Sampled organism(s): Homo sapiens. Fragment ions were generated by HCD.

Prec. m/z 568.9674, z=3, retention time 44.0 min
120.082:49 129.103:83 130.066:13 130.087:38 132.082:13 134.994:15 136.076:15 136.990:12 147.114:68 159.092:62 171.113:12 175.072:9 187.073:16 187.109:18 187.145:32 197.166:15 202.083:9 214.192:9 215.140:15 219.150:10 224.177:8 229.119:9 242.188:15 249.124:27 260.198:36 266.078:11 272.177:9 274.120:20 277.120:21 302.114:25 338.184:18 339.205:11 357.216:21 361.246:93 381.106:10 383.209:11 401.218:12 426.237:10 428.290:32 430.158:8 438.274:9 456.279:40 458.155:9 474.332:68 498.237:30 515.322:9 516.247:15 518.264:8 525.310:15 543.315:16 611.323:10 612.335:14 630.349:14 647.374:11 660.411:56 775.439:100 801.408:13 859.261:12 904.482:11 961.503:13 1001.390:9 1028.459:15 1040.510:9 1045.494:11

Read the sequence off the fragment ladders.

With a charge of 3+, the precursor at m/z 568.9674 amounts to 1703.880 Da as a neutral molecule.

Beginning at water plus a proton (19.018), read the y ions from the C-terminus:
y1 147.114: +128.096 = K
y2 260.198: +113.084 = L/I
y3 361.246: +101.048 = T
y4 474.332: +113.086 = L/I
y5 660.411: +186.079 = W
y6 775.439: +115.028 = D
y7 904.482: +129.043 = E
y8 961.503: +57.021 = G
End of the y ladder to MH+: 743.38 = a stretch of undetermined residues

b series read N-terminus first; origin at a proton (1.007):
b2 242.188: +241.181 = a gap that could be K + L/I
b3 357.216: +115.028 = D
b? 543.315: +186.099 = a gap that could be W, or S + V
b? 630.349: +87.034 = S
b? 801.408: +171.059 = a gap that could be G + N
b? 1045.494: +244.086 = a gap that could be D + E, or M(+15.99) + P

Between the cleavages of b 630.349 and y 961.503, by the precursor mass: 114.04 = N

These steps get as far as (241.181 Da)D(186.099 Da)SNGEDWLTLK, leaving the gaps open. L = Leu or Ile.

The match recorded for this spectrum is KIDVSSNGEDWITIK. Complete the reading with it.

- KI: calculated 241.179, observed 241.181
- VS: calculated 186.100, observed 186.099
The whole peptide comes to 1703.873 Da, against 1703.880 measured.

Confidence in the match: confident, 99%
Peak assignments:
m/z 129.103: y1-H2O
m/z 130.087: y1-NH3
m/z 147.114: y1
m/z 159.092: immonium W
m/z 175.072: int SS
m/z 187.073: int GE
m/z 187.109: int VS
m/z 187.145: int IT-CO
m/z 202.083: int SN
m/z 214.192: a2
m/z 215.140: int IT
m/z 224.177: b2-H2O
m/z 229.119: int ID
m/z 242.188: b2
m/z 260.198: y2
m/z 274.120: int DW-CO
m/z 302.114: int DW
m/z 339.205: b3-H2O
m/z 357.216: b3
m/z 361.246: y3
m/z 383.209: int WIT-H2O
m/z 401.218: int WIT
m/z 438.274: b4-H2O
m/z 474.332: y4
m/z 515.322: a5
m/z 516.247: int DWIT
m/z 525.310: b5-H2O
m/z 543.315: b5
m/z 612.335: b6-H2O
m/z 630.349: b6
m/z 660.411: y5
m/z 775.439: y6
m/z 801.408: b8
m/z 904.482: y7
m/z 961.503: y8
m/z 1028.459: b10-NH3
m/z 1045.494: b10